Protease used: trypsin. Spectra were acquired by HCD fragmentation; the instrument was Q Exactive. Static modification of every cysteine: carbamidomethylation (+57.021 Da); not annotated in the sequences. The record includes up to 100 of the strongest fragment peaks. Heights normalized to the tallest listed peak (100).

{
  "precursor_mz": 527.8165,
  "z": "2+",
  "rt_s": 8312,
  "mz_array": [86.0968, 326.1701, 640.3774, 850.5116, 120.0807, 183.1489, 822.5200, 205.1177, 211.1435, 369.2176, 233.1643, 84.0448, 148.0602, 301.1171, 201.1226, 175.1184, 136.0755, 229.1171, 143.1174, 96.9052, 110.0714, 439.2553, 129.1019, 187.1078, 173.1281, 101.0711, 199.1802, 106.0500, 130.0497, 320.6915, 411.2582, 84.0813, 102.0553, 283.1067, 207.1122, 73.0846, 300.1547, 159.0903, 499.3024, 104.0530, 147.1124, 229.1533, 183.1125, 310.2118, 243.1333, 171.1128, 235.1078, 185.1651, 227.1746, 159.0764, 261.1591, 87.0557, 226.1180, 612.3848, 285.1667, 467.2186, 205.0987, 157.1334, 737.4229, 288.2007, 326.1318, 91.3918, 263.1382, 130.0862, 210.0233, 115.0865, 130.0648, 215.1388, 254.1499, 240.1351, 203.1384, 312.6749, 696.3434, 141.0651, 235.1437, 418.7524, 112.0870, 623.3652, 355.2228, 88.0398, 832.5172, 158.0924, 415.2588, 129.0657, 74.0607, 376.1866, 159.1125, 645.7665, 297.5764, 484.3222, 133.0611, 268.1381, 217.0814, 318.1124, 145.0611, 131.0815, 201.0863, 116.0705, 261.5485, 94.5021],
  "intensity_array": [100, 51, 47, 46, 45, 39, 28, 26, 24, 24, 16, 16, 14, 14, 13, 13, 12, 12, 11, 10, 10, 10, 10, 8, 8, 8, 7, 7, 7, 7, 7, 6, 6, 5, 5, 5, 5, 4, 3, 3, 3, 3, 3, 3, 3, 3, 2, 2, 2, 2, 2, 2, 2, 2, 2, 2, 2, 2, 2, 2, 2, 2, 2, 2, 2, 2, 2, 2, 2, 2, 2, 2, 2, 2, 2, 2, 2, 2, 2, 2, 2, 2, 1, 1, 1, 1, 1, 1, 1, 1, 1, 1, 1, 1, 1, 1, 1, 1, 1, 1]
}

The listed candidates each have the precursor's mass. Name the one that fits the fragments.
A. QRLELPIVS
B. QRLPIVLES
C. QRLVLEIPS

Which one? A, QRLELPIVS. The b and y ions that match come to 9 for A, 2 for B and 2 for C.

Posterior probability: 0.90
Peaks accounted for:
- E-H2O immonium, 84.0448
- L/I immonium, 86.0968
- y1-H2O, 88.0398
- a1, 101.0711
- E immonium, 102.0553
- y1, 106.0500
- R-NH3 immonium, 112.0870
- y2-H2O, 187.1078
- y2, 205.1177
- b2-NH3, 268.1381
- b2, 285.1667
- internal PIV, 310.2118
- b5²⁺, 320.6915
- b6²⁺, 369.2176
- y4, 415.2588
- a5, 612.3848
- b5, 640.3774
- b6, 737.4229
- a7, 822.5200
- b7, 850.5116